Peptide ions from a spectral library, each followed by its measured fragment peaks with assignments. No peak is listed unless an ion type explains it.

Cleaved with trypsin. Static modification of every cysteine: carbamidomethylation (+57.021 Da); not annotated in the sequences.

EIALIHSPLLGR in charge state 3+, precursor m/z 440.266
892.529 : 7% <y8>
779.449 : 20% <y7>
761.437 : 4% <y7-18>
642.392 : 75% <y6>
555.361 : 61% <y5>
458.309 : 7% <y4>
381.221 : 4% <y7-18(2+)>
345.223 : 19% <y3>
338.182 : 6% <IHS internal>
251.150 : 34% <IH internal>
243.134 : 5% <b2>
232.141 : 4% <y2>
225.121 : 3% <b2-18>
225.098 : 24% <HS internal>
223.156 : 11% <IH-28 internal>
215.139 : 43% <a2>
185.128 : 18% <IA internal>
175.120 : 11% <y1>
158.092 : 7% <y1-17>
157.133 : 25% <IA-28 internal>
110.071 : 100% <imm. H>
102.055 : 12% <a1>
Reliability: almost certain

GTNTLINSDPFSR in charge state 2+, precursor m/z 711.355
1149.590 : 5% <y10>
1048.545 : 18% <y9>
935.457 : 54% <y8>
918.439 : 2% <y8-17>
822.372 : 47% <y7>
805.346 : 5% <y7-17>
804.358 : 2% <y7-18>
708.333 : 10% <y6>
621.301 : 5% <y5>
506.272 : 100% <y4>
489.246 : 3% <y4-17>
487.252 : 3% <b5>
470.225 : 2% <b5-17>
469.245 : 14% <b5-18>
459.260 : 2% <a5>
374.167 : 16% <b4>
356.156 : 15% <b4-18>
329.181 : 3% <NTL internal>
311.170 : 2% <NTL-18 internal>
273.117 : 2% <b3>
255.108 : 4% <b3-18>
227.174 : 2% <LI internal>
216.098 : 16% <TN internal>
215.138 : 9% <TL internal>
199.180 : 5% <LI-28 internal>
198.088 : 12% <TN-18 internal>
197.128 : 2% <TL-18 internal>
188.103 : 5% <TN-28 internal>
187.144 : 7% <TL-28 internal>
175.119 : 18% <y1>
159.076 : 8% <b2>
158.092 : 5% <y1-17>
141.066 : 11% <b2-18>
120.081 : 16% <imm. F>
112.087 : 2% <imm. R-17>
Reliability: almost certain

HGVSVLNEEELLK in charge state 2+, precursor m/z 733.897
1329.730 : 13% <y12>
1273.707 : 7% <y11 iso1>
1272.713 : 7% <y11>
1208.591 : 7% <b11 iso1>
1207.602 : 12% <b11>
1189.573 : 3% <b11-18>
1173.634 : 16% <y10>
1094.512 : 19% <b10>
1086.591 : 4% <y9>
1076.497 : 2% <b10-18>
987.538 : 10% <y8>
965.462 : 8% <b9>
874.453 : 8% <y7>
837.425 : 3% <b8 iso1>
836.432 : 5% <b8>
760.405 : 2% <y6>
707.384 : 6% <b7>
631.364 : 3% <y5>
593.343 : 8% <b6>
502.321 : 6% <y4>
480.256 : 10% <b5>
462.245 : 7% <b5-18>
452.262 : 4% <a5>
381.188 : 4% <b4>
373.282 : 7% <y3>
363.176 : 6% <b4-18>
357.177 : 1% <LNE internal>
294.156 : 24% <b3>
276.146 : 21% <b3-18>
266.160 : 2% <a3>
260.197 : 19% <y2>
259.094 : 4% <EE internal>
244.093 : 4% <NE internal>
242.187 : 3% <y2-18>
241.082 : 3% <EE-18 internal>
228.134 : 3% <LN internal>
216.098 : 3% <NE-28 internal>
200.139 : 2% <LN-28 internal>
195.088 : 57% <b2>
167.093 : 9% <a2>
147.113 : 29% <y1>
130.086 : 19% <y1-17>
129.102 : 33% <y1-18>
110.071 : 100% <imm. H>
102.055 : 16% <imm. E>
Reliability: almost certain

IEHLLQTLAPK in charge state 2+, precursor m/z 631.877
883.555 : 27% <y8>
493.276 : 9% <b4>
380.192 : 35% <b3>
362.182 : 10% <b3-18>
315.200 : 11% <y3>
267.111 : 10% <EH internal>
251.149 : 13% <HL internal>
244.165 : 100% <y2>
226.156 : 9% <y2-18>
223.156 : 11% <HL-28 internal>
215.141 : 9% <a2>
147.113 : 32% <y1>
130.086 : 13% <y1-17>
129.102 : 40% <y1-18>
110.071 : 98% <imm. H>
Reliability: almost certain

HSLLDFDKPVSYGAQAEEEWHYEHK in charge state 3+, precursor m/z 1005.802
2060.901 : 16% <y17 iso1>
2059.892 : 11% <y17>
2042.906 : 7% <y17-17>
1863.785 : 13% <y15>
1846.764 : 7% <y15-17>
1777.740 : 11% <y14 iso1>
1776.762 : 10% <y14>
1613.714 : 21% <y13>
1596.667 : 7% <y13-17>
1530.755 : 9% <b14>
1485.637 : 15% <y11>
1468.607 : 12% <y11-17>
1467.636 : 3% <y11-18>
1402.699 : 6% <b12>
1357.576 : 37% <y10>
1286.541 : 23% <y9>
1269.548 : 8% <y9-18 iso1>
1268.535 : 7% <y9-18>
1239.632 : 3% <b11>
1225.573 : 3% <y20(2+)>
1158.499 : 17% <y8 iso1>
1157.514 : 15% <y8>
1152.603 : 12% <b10>
1143.511 : 8% <b20-17(2+)>
1139.502 : 4% <y8-18>
1094.523 : 3% <y18(2+)>
1028.462 : 17% <y7>
956.487 : 23% <b8>
938.480 : 12% <b8-18>
899.414 : 24% <y6>
881.406 : 3% <y6-18>
828.390 : 47% <b7>
810.380 : 12% <b7-18>
576.277 : 29% <y4>
566.294 : 38% <b5>
548.283 : 9% <b5-18>
491.215 : 3% <LDFD internal>
451.267 : 27% <b4>
430.171 : 8% <HYE internal>
429.232 : 3% <SLLD internal>
423.272 : 4% <a4>
413.213 : 14% <y3>
412.161 : 3% <HYE-18 internal>
395.205 : 9% <y3-18>
338.182 : 28% <b3>
324.146 : 3% <WH internal>
320.172 : 9% <b3-18>
308.126 : 3% <SYG internal>
301.130 : 3% <HY internal>
284.172 : 37% <y2>
267.109 : 7% <EH internal>
266.162 : 14% <y2-18>
249.098 : 3% <EH-18 internal>
244.129 : 7% <DK internal>
229.118 : 3% <LD internal>
225.098 : 100% <b2>
207.088 : 7% <b2-18>
Reliability: almost certain